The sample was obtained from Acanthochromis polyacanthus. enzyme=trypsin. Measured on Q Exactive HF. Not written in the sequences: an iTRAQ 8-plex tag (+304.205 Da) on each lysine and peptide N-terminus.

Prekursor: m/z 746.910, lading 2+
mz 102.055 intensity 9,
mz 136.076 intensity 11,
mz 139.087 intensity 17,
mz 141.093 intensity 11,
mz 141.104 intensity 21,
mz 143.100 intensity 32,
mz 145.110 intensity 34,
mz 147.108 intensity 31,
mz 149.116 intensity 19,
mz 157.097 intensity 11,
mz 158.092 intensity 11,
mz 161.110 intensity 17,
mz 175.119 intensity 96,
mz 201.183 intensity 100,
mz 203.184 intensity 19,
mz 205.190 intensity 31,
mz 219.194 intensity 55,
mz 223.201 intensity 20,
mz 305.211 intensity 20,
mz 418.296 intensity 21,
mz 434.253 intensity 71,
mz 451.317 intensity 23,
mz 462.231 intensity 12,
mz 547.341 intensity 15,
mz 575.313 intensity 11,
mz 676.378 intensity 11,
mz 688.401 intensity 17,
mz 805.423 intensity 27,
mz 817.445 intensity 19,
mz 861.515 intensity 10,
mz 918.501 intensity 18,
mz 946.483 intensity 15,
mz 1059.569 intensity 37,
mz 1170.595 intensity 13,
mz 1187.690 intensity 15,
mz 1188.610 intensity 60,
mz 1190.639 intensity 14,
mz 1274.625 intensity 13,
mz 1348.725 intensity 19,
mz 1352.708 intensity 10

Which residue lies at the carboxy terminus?
Arginine (R)

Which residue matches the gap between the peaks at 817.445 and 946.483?
The residue matching the gap of 129.038 is glutamate (E), residue mass 129.043.

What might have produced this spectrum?
ELEEILSAER (confidence 99%)

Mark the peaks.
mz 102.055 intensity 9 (imm E),
mz 136.076 intensity 11 (none),
mz 139.087 intensity 17 (none),
mz 141.093 intensity 11 (none),
mz 141.104 intensity 21 (none),
mz 143.100 intensity 32 (none),
mz 145.110 intensity 34 (none),
mz 147.108 intensity 31 (none),
mz 149.116 intensity 19 (none),
mz 157.097 intensity 11 (none),
mz 158.092 intensity 11 (y1-NH3),
mz 161.110 intensity 17 (none),
mz 175.119 intensity 96 (y1),
mz 201.183 intensity 100 (none),
mz 203.184 intensity 19 (none),
mz 205.190 intensity 31 (none),
mz 219.194 intensity 55 (none),
mz 223.201 intensity 20 (none),
mz 305.211 intensity 20 (whole tag),
mz 418.296 intensity 21 (none),
mz 434.253 intensity 71 (b1),
mz 451.317 intensity 23 (none),
mz 462.231 intensity 12 (y4),
mz 547.341 intensity 15 (b2),
mz 575.313 intensity 11 (y5),
mz 676.378 intensity 11 (b3),
mz 688.401 intensity 17 (y6),
mz 805.423 intensity 27 (b4),
mz 817.445 intensity 19 (y7),
mz 861.515 intensity 10 (none),
mz 918.501 intensity 18 (b5),
mz 946.483 intensity 15 (y8),
mz 1059.569 intensity 37 (y9),
mz 1170.595 intensity 13 (none),
mz 1187.690 intensity 15 (none),
mz 1188.610 intensity 60 (none),
mz 1190.639 intensity 14 (none),
mz 1274.625 intensity 13 (none),
mz 1348.725 intensity 19 (none),
mz 1352.708 intensity 10 (none)

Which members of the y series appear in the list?
y1, y4, y5, y6, y7, y8 and y9.

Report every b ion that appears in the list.
b1, b2, b3, b4 and b5.

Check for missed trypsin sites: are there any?
No missed sites.

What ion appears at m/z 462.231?
At m/z 462.231 the ion is y4, which denotes the last 4 residues (SAER), charge 1+.